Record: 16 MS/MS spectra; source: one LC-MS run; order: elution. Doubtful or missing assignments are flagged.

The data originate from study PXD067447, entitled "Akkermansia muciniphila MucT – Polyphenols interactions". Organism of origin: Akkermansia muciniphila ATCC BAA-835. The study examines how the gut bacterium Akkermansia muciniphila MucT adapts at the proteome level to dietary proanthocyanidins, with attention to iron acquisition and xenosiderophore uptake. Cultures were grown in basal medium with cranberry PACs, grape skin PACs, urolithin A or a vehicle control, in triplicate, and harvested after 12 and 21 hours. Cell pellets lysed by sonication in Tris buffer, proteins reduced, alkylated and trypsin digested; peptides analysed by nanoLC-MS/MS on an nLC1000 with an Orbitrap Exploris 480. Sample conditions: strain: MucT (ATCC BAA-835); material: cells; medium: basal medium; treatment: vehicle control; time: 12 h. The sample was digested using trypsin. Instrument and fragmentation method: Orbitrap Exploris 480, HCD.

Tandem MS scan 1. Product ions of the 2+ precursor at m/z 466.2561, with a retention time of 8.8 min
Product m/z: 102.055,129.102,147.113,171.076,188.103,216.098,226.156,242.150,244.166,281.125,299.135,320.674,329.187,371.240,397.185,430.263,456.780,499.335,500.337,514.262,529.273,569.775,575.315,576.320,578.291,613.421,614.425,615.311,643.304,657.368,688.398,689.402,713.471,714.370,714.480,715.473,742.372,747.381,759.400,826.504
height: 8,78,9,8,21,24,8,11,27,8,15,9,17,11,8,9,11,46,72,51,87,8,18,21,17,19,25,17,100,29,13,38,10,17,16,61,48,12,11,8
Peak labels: y6+ (747.38) | E immonium (102.06)
Call: LAESPMKR
Match confidence: 60%
Runners-up: ELRRDSR - 5%
More than one sequence is compatible with the scan.
Further peaks fit a co-eluting peptide: RLEDEVKGGGNPK, charge 3, m/z 466.92; its peaks: y1+ (147.11) | y2+ (244.17) | b4+ (514.26) | y6+ (529.27) | b5+ (643.30) | y7+ (657.37) | b6+ (742.37)

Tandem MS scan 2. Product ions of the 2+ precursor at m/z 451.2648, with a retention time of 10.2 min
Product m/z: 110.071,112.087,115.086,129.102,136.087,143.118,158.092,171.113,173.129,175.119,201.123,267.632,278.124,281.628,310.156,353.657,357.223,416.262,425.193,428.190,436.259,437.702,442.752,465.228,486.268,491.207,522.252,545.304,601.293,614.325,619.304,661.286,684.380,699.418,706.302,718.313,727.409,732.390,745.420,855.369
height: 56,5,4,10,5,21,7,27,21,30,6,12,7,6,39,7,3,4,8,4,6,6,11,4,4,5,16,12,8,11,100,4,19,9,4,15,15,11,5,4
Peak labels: y1+ (175.12) | y3+ (416.26) | y4+ (545.30) | b2+ (201.12) | b3+ (357.22) | b4+ (486.27) | b5+ (614.33) | b6+ (727.41) | y1-NH3+ (158.09) | y5-NH3+ (684.38) | a2+ (173.13) | a6+ (699.42) | precursor-NH3++ (442.75) | R-NH3 immonium (112.09)
Call: SLREQLR
Match confidence: 98%
PTMs: none
Precursor error: +1.0 ppm
Bond coverage: 5 of 6
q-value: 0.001

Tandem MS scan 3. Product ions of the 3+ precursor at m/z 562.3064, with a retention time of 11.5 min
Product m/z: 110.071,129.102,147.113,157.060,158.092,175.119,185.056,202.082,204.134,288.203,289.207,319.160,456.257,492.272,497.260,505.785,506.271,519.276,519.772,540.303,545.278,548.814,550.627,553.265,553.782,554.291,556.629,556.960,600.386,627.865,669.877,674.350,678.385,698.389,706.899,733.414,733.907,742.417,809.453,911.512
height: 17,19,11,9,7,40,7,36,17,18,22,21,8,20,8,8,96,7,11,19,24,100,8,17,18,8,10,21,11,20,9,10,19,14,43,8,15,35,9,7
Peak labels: y1+ (175.12) | y10++ (627.87) | y11++ (678.39) | y12++ (706.90) | y13++ (742.42) | b2+ (202.08) | y1-NH3+ (158.09) | y11-NH3++ (669.88) | y12-NH3++ (698.39) | y13-H2O++ (733.41) | y13-NH3++ (733.91) | b2-NH3+ (185.06) | precursor-NH3+++ (556.63)
Call: SNAGTCINQRPIVRR
Match confidence: 90%
PTMs: none
Precursor error: +1.3 ppm
Bond coverage: 5 of 14
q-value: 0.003

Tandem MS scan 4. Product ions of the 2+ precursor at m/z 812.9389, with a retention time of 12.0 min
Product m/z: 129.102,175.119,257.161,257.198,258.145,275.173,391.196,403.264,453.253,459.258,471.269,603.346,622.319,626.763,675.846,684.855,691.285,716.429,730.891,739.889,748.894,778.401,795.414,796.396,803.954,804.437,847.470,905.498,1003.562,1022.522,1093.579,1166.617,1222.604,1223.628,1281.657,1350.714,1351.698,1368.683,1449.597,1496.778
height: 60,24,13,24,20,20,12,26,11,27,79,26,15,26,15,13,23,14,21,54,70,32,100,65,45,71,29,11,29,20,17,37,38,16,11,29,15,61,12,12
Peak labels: y2+ (275.17) | y3+ (403.26) | y5+ (603.35) | y6+ (716.43) | y7+ (847.47) | y9+ (1003.56) | y10+ (1166.62) | y11+ (1281.66) | y12+ (1368.68) | y12++ (684.86) | y13+ (1496.78) | y13++ (748.89) | b2+ (257.20) | b4+ (459.26) | b5+ (622.32) | b7+ (778.40) | b9+ (1022.52) | b10+ (1093.58) | b11+ (1222.60) | b12+ (1350.71) | b12++ (675.85) | b13++ (739.89) | y1-H2O+ (129.10) | y2-H2O+ (257.16) | y2-NH3+ (258.15) | b13-H2O++ (730.89) | precursor-NH3++ (804.44)
Call: KKSDYGVMLAEKQK
Match confidence: 99%
PTMs: none
Precursor error: -1.3 ppm
Bond coverage: 12 of 13
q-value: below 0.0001

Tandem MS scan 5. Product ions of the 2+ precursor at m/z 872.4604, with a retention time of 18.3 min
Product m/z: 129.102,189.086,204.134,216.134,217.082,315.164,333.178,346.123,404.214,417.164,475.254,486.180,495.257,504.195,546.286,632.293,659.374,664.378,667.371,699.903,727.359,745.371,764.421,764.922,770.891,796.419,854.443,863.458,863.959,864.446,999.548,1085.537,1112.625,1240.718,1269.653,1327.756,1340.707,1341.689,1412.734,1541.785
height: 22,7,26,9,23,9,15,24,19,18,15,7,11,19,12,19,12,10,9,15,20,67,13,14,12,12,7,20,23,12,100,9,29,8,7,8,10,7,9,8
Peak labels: y2+ (204.13) | y3+ (333.18) | y4+ (404.21) | y5+ (475.25) | y6+ (546.29) | y7+ (659.37) | y10+ (999.55) | y11+ (1112.63) | y12+ (1240.72) | y13+ (1327.76) | y13++ (664.38) | y14++ (699.90) | y15++ (764.42) | b2+ (217.08) | b3+ (346.12) | b4+ (417.16) | b5+ (504.20) | b6+ (632.29) | b7+ (745.37) | b10+ (1085.54) | b12+ (1269.65) | b13+ (1340.71) | b15++ (770.89) | y1-H2O+ (129.10) | y3-H2O+ (315.16) | b5-H2O+ (486.18) | b7-H2O+ (727.36) | a2+ (189.09) | precursor-H2O++ (863.46) | precursor-NH3++ (863.96) | int SK (216.13) | y15++ M+1 (764.92)
Call: SEEASKLPKDIAAAEGK
Match confidence: 99%
PTMs: none
Precursor error: +0.7 ppm
Bond coverage: 12 of 16
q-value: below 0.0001

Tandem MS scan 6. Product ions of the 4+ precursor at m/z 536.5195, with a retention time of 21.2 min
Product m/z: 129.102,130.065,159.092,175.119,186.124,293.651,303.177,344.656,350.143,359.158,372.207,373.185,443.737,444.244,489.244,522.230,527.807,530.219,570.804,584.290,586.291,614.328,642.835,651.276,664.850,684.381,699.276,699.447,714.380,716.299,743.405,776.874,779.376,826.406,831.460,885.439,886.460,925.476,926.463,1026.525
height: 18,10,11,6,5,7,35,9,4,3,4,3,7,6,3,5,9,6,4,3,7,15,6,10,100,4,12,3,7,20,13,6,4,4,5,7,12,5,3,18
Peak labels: y1+ (175.12) | y2+ (303.18) | y4+ (489.24) | y5+ (586.29) | y5++ (293.65) | y8+ (885.44) | y10++ (570.80) | y11++ (614.33) | y12++ (664.85) | y13++ (714.38) | b3+ (359.16) | b5+ (530.22) | b6+ (716.30) | b14++ (779.38) | b6-NH3+ (699.28) | b6-NH3++ (350.14) | W immonium (159.09)
Call: DKDGNWVTSVRPTTPADQR
Match confidence: 99%
PTMs: none
Precursor error: +1.6 ppm
Bond coverage: 11 of 18
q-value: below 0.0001

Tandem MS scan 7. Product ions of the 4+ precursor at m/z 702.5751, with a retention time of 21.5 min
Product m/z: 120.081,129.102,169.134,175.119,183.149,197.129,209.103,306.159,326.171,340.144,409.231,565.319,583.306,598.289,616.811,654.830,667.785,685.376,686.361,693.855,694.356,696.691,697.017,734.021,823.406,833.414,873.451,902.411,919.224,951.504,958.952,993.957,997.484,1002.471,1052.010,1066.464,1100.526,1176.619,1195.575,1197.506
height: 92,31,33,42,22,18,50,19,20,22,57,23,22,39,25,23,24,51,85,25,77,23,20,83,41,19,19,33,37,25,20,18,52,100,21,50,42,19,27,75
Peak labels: y16++ (902.41) | y17++ (958.95) | y18++ (1002.47) | y19++ (1052.01) | y20++ (1100.53) | y20+++ (734.02) | y1-H2O+ (129.10) | y18-NH3++ (993.96) | F immonium (120.08)
Call: SGFNSDPVSLEQDEHSDNVSVRSSSK
Match confidence: 60%

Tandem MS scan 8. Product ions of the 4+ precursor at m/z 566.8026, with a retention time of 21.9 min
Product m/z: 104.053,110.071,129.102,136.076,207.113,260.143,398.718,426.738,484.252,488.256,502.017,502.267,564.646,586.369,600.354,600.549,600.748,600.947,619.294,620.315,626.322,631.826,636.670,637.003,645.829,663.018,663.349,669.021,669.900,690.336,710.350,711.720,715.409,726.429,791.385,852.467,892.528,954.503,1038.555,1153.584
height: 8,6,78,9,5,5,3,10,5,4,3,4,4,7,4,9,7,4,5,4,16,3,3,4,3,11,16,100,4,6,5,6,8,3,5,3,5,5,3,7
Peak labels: y5+ (586.37) | y6+ (715.41) | y7+ (852.47) | y7++ (426.74) | y8++ (484.25) | y14+++ (564.65) | y16++ (954.50) | y16+++ (636.67) | y17+++ (669.02) | y17++++ (502.02) | y18+++ (711.72) | b2+ (260.14) | y1-H2O+ (129.10) | M immonium (104.05) | H immonium (110.07) | y17++++ M+1 (502.27) | y16+++ M+1 (637.00)
Call: MKPSEIRNVLEDHEVRPSK
Match confidence: 90%
PTMs: none
Precursor error: +3.1 ppm
Bond coverage: 8 of 18
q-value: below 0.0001

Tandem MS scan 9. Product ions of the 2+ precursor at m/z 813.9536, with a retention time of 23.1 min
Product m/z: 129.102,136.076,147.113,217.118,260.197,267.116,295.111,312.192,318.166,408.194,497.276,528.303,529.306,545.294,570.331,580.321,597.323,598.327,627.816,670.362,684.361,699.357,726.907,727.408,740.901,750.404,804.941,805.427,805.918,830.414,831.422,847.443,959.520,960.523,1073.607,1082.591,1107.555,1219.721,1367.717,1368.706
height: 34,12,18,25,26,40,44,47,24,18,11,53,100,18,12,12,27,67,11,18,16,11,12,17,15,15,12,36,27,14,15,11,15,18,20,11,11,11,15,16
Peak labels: y1+ (147.11) | y2+ (260.20) | y10+ (1219.72) | b2+ (295.11) | b3+ (408.19) | b9+ (1107.56) | b10++ (627.82) | b11+ (1367.72) | b11++ (684.36) | b12++ (740.90) | y1-H2O+ (129.10) | a2+ (267.12) | precursor-H2O++ (804.94) | Y immonium (136.08)
Call: MYLASQRKEFILK
Match confidence: 99%
PTMs: none
Precursor error: -2.3 ppm
Bond coverage: 6 of 12
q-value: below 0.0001

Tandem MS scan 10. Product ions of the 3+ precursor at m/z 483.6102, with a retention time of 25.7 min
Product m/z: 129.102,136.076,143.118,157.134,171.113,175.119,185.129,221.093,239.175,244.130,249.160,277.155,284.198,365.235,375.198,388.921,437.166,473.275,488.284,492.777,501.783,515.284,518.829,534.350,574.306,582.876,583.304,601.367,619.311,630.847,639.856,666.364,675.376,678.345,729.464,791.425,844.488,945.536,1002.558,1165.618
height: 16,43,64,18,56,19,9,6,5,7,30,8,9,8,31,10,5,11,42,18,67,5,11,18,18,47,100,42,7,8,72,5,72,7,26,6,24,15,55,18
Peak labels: y1+ (175.12) | y3+ (375.20) | y4+ (488.28) | y5+ (601.37) | y6+ (729.46) | y6++ (365.24) | y7+ (844.49) | y8+ (945.54) | y8++ (473.28) | y9+ (1002.56) | y9++ (501.78) | y10+ (1165.62) | y11++ (639.86) | y12++ (675.38) | b2+ (171.11) | b3+ (284.20) | y9-H2O++ (492.78) | y10-H2O++ (574.31) | y11-H2O++ (630.85) | y12-H2O++ (666.36) | a2+ (143.12) | int AL-CO (157.13) | int AL (185.13) | int YG (221.09) | int DK (244.13) | int LY-CO (249.16) | int LY (277.16) | int YGTD (437.17) | Y immonium (136.08)
Call: VALYGTDKLIAER
Match confidence: 99%
PTMs: none
Precursor error: +3.6 ppm
Bond coverage: 11 of 12
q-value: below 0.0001

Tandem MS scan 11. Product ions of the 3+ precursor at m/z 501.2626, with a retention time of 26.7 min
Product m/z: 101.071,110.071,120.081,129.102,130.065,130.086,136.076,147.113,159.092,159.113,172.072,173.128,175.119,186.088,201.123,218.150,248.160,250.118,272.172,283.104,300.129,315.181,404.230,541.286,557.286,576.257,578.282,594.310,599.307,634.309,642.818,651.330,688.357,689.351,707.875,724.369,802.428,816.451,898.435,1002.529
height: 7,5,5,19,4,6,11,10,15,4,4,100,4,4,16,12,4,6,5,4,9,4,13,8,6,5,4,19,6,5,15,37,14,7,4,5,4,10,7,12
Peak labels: y1+ (147.11) | y2+ (218.15) | y3+ (404.23) | y4+ (541.29) | y5+ (688.36) | y6+ (816.45) | y7+ (1002.53) | y9++ (594.31) | y10++ (651.33) | y11++ (707.88) | b2+ (201.12) | b10++ (642.82) | y1-H2O+ (129.10) | y1-NH3+ (130.09) | y8-NH3++ (557.29) | b10-NH3++ (634.31) | a2+ (173.13) | int NG (172.07) | int GQ (186.09) | int NGQ (300.13) | int WK (315.18) | int WKFH (599.31) | Q immonium (101.07) | H immonium (110.07) | F immonium (120.08) | W immonium (159.09)
Call: SLNGQWKFHWAK
Match confidence: 99%
PTMs: none
Precursor error: +2.2 ppm
Bond coverage: 10 of 11
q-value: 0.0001

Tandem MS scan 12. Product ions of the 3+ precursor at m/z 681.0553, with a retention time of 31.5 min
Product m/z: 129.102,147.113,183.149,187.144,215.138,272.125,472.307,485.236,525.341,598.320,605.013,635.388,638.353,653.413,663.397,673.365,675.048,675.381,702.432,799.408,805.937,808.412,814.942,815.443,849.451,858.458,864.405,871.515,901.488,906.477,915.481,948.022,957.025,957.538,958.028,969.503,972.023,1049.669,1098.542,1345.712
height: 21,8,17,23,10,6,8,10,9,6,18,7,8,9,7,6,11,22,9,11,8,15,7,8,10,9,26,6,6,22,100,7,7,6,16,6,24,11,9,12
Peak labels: y1+ (147.11) | y6+ (702.43) | y8++ (472.31) | y16+++ (605.01) | b9+ (969.50) | b10+ (1098.54) | b17++ (948.02) | y1-H2O+ (129.10) | precursor-H2O+++ (675.05) | precursor-NH3+++ (675.38)
Call: LDALRAEAEELKNRLTAK
Match confidence: 90%
PTMs: none
Precursor error: +5.5 ppm
Bond coverage: 5 of 17
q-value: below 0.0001

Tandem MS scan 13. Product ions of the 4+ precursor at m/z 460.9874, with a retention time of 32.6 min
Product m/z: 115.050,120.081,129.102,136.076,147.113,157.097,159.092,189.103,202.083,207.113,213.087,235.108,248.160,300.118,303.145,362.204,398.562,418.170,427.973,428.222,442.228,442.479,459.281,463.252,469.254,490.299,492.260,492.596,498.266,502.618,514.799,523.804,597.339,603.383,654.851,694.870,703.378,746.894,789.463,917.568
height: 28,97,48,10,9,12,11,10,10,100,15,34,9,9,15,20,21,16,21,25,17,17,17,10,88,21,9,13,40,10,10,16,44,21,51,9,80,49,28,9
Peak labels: y1+ (147.11) | y2+ (248.16) | y3+ (362.20) | y4+ (490.30) | y5+ (603.38) | y6+ (789.46) | y7++ (459.28) | y8++ (523.80) | y9++ (597.34) | y9+++ (398.56) | y10++ (654.85) | y11++ (703.38) | y11+++ (469.25) | y12++ (746.89) | y12+++ (498.27) | b2+ (115.05) | b3+ (202.08) | y1-H2O+ (129.10) | y8-H2O++ (514.80) | y11-NH3++ (694.87) | b5-H2O+ (418.17) | int SF-CO (207.11) | int PD (213.09) | int SF (235.11) | int SPD (300.12) | F immonium (120.08) | W immonium (159.09)
Call: GGSFSPDFEKWLKNTK
Match confidence: 99%
PTMs: none
Precursor error: +2.7 ppm
Bond coverage: 14 of 15
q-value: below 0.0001

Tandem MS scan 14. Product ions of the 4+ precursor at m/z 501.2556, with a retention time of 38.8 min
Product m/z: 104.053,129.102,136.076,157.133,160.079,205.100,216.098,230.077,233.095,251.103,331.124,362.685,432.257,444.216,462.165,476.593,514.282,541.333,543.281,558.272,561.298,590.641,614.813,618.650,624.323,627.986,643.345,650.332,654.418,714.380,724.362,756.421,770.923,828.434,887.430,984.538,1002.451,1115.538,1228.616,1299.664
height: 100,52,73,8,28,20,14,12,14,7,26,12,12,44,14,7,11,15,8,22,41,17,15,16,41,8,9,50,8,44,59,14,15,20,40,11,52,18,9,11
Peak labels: y3+ (432.26) | y4+ (561.30) | y5+ (724.36) | y5++ (362.69) | y6+ (887.43) | y6++ (444.22) | y7+ (1002.45) | y8+ (1115.54) | y8++ (558.27) | y9+ (1228.62) | y9++ (614.81) | y10+ (1299.66) | y10++ (650.33) | y11++ (714.38) | y11+++ (476.59) | y12++ (770.92) | y12+++ (514.28) | y13++ (828.43) | y14+++ (590.64) | y15+++ (624.32) | b2+ (233.10) | b4+ (462.17) | y1-H2O+ (129.10) | a2+ (205.10) | int TN (216.10) | int ND (230.08) | int TND (331.12) | M immonium (104.05) | Y immonium (136.08)
Call: MTNDIKALIDYYEREK
Match confidence: 99%
PTMs: none
Precursor error: +2.8 ppm
Bond coverage: 13 of 15
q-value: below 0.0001

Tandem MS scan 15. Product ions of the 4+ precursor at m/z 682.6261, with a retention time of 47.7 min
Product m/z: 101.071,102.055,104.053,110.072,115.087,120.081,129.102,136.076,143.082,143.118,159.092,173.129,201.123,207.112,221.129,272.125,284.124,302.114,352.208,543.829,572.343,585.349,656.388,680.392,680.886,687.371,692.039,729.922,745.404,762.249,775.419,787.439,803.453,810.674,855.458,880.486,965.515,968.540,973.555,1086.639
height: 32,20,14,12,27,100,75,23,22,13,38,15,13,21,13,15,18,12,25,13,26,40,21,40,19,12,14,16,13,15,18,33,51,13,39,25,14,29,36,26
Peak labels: y5+ (585.35) | y6+ (656.39) | y7+ (803.45) | y9+ (973.56) | y10+ (1086.64) | y10++ (543.83) | y13++ (680.39) | y14++ (729.92) | y15++ (787.44) | y16++ (880.49) | b5+ (572.34) | b8+ (855.46) | b9+ (968.54) | int PGE (284.12) | int WD (302.11) | Q immonium (101.07) | E immonium (102.06) | F immonium (120.08) | W immonium (159.09)
Call: KTTLQPGEIWDVSSVLGIFAPGQKR
Match confidence: 90%
PTMs: none
Precursor error: -0.1 ppm
Bond coverage: 11 of 24
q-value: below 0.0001

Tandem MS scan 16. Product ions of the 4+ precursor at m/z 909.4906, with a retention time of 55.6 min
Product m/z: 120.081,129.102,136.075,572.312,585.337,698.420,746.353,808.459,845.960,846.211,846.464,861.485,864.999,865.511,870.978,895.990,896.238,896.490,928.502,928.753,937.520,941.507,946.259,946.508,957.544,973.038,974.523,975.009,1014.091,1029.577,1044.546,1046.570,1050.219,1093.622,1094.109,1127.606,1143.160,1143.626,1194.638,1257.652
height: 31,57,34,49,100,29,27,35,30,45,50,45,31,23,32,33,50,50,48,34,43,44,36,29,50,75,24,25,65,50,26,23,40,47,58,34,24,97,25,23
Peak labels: y14++ (808.46) | y15++ (865.00) | y17++ (957.54) | y18++ (1014.09) | b13-H2O++ (746.35) | F immonium (120.08) | Y immonium (136.08)
Call: AEFLAARNDYEQTVLNALAEVSSTLIQRDKLR
Match confidence: 60%
Further peaks fit a co-eluting peptide: ITPEGIFIEQLETNPGQYIPEALR, charge 3, m/z 910.15; its peaks: y5+ (585.34) | y6+ (698.42) | y7+ (861.49) | y9+ (1046.57) | y11+ (1257.65)